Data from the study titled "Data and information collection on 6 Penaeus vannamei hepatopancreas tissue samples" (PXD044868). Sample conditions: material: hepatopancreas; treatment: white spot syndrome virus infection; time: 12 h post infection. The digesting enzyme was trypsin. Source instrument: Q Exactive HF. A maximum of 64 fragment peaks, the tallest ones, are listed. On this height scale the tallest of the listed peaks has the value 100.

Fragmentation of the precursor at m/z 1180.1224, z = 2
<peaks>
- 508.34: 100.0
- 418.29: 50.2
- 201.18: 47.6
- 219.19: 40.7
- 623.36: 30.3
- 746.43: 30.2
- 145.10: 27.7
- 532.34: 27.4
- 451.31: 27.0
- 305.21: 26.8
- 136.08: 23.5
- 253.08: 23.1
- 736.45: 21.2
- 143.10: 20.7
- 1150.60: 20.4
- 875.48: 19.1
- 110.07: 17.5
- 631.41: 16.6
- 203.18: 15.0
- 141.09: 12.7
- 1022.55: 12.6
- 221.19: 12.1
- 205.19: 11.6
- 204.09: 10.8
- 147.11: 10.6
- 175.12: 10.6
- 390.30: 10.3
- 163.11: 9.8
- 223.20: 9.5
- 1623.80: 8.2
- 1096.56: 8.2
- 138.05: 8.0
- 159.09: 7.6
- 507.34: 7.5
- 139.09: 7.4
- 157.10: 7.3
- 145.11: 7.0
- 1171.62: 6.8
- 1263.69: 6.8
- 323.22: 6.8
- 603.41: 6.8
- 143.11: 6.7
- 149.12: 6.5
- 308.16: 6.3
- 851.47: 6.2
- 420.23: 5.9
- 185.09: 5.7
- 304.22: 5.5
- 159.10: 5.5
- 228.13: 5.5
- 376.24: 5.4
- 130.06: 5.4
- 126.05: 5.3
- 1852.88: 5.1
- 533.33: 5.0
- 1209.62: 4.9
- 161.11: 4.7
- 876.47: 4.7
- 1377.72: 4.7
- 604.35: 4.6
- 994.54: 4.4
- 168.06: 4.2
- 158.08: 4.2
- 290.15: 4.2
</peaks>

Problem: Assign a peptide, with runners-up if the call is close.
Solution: [+304.2054]-INVDEFQINMDLN[+0.9840]GK[+304.2054]
Estimated confidence: 99%

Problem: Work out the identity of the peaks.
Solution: 451.31 y1, 508.34 y2, 623.36 y3, 736.45 y4, 851.47 y5, 1096.56 y7, 1209.62 y8, 418.29 b1, 532.34 b2, 631.41 b3, 746.43 b4, 875.48 b5, 1022.55 b6, 1150.60 b7, 1263.69 b8, 1377.72 b9, 1623.80 b11, 390.30 a1, 603.41 a3, 1171.62 parent-NH3++, 228.13 internal-IN

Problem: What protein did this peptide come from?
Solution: Beta-1,3-glucan-binding protein (C7M84_011247, A0A3R7M1N6), residues 568 to 582 (other genes whose proteins hold it: 1).

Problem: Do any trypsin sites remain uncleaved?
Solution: No.

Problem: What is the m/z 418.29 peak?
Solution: The signal at m/z 418.29 corresponds to b1, namely the first residue (I), charge 1+.

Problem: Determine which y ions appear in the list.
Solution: y1, y2, y3, y4, y5, y7 and y8.